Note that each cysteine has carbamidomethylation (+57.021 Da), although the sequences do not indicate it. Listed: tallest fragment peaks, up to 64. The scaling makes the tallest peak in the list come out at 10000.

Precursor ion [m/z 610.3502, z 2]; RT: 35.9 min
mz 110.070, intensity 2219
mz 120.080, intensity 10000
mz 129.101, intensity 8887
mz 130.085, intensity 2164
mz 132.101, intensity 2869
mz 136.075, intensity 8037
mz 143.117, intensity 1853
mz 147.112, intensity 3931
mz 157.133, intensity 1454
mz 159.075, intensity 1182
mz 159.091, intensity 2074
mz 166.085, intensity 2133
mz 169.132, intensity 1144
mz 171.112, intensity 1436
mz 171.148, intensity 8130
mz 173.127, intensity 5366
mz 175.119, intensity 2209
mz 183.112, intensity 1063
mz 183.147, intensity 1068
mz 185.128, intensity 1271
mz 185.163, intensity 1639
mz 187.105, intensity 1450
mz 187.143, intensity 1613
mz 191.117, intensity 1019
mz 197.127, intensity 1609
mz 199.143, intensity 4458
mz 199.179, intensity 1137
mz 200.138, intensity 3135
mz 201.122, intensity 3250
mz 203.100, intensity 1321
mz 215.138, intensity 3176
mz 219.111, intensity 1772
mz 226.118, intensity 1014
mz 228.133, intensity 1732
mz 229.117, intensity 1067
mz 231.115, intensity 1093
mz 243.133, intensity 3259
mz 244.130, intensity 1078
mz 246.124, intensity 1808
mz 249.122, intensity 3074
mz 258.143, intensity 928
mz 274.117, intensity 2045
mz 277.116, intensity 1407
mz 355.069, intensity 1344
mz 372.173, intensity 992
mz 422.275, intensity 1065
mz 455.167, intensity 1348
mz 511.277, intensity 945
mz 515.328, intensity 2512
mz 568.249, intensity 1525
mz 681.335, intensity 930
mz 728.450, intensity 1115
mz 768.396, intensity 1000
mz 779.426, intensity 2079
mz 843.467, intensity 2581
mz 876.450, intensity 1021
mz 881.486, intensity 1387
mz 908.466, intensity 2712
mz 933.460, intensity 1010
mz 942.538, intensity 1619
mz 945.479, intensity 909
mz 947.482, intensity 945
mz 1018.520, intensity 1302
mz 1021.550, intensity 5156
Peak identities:
ion	m/z
Imm-F	120.080
y1-18	129.101
y1-17	130.085
y1	147.112
a2	171.148
b2	199.143
internal LEE	372.173
y3	422.275
y8(2+)	511.277
y6	779.426
y7	908.466
y8	1021.550
Assignment: VVLEELDKFK
Probability: 0.99
Lower-ranked matches: -
Modified residues: none
Molecular formula: C57H94N12O17
Calculated monoisotopic mass: 1218.6860 Da
Precursor mass error: -0.1 ppm
Intensity explained: 35%
Bond coverage: 5 of 9
Measured neutral mass: 1218.686 Da

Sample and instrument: Experimental condition: organism: human gut metagenome; material: feces (ex vivo cultured gut microbiota). Protease for the digest: trypsin. These are HCD spectra acquired on Orbitrap Exploris 480.